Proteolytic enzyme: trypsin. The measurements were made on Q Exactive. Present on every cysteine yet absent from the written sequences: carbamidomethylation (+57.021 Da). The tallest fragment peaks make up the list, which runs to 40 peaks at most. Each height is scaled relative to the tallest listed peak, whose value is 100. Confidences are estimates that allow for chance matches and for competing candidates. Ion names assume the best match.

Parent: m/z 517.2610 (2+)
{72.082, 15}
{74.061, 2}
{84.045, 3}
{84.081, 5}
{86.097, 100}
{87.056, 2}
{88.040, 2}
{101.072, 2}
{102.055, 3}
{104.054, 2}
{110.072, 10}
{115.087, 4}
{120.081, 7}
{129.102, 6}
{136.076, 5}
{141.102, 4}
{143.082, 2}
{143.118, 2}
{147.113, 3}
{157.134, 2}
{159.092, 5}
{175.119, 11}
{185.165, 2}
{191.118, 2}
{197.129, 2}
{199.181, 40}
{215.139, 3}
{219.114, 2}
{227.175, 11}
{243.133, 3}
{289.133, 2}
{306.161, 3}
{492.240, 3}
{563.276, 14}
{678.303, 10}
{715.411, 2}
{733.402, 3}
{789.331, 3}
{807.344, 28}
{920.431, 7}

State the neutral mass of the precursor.
A neutral mass of 1032.507 Da follows from (m/z − 1.00728) × 2.

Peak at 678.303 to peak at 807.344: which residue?
The residue mass of glutamate (E) is 129.043, which matches the gap of 129.041.

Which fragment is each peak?
y1 175.12, y2 306.16, y3 492.24, y4 563.28, y5 678.30, y6 807.34, y7 920.43, b2 227.18, y2-NH3 289.13, y6-H2O 789.33, a2 199.18, internal LE-CO 215.14, internal LE 243.13, imm. E-H2O 84.05, imm. L/I 86.10, imm. D 88.04, imm. E 102.06, imm. M 104.05, imm. W 159.09

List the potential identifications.
LLEDAWMR
Estimated probability: 0.99